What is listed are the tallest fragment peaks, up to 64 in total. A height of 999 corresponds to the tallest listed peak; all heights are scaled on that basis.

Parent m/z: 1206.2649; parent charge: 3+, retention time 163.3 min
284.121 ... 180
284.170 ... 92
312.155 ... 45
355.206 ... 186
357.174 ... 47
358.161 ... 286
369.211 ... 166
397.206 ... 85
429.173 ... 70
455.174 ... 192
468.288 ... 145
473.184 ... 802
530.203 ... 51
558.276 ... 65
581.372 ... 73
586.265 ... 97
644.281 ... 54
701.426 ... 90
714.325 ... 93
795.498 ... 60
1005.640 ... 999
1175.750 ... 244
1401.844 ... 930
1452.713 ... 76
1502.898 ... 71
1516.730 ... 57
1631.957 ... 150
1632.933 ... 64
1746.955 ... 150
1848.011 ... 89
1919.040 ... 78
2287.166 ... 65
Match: DLEDIGAGDQGIM(ox)FGYATDETPEGLPLTILLAHK (prob. 0.99)
PTMs: oxidation on M13 | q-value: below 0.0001 | From protein: S-adenosylmethionine synthase 1 (SAM1, P10659) | Location: 113-146 | Precursor neutral mass: 3615.773 Da | Residues whose order the peaks leave open: D1-E3, G6-A7, G8-Y16, P22-E23, G24-L25, P26-L27, T28-I29, H33-K34
Fragment annotation:
mz,ion
284.121,PEG internal
284.170,y2
355.206,y3
357.174,DIGA internal
358.161,b3
397.206,PEGL internal
455.174,b4-H2O
468.288,y4
473.184,b4
558.276,a5
581.372,y5
586.265,b5
701.426,y13(2+)
714.325,b7
795.498,y7
1005.640,y9
1175.750,y11
1401.844,y13
1502.898,y14
1631.957,y15
1746.955,y16
1848.011,y17
1919.040,y18

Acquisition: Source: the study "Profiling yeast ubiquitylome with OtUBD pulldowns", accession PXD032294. The sample was taken from Saccharomyces cerevisiae. Experimental condition: material: whole cell lysate, affinity pulldown eluate; medium: YPD; time: mid-exponential phase. The peptides result from digestion with trypsin. Instrument for these spectra: Q Exactive.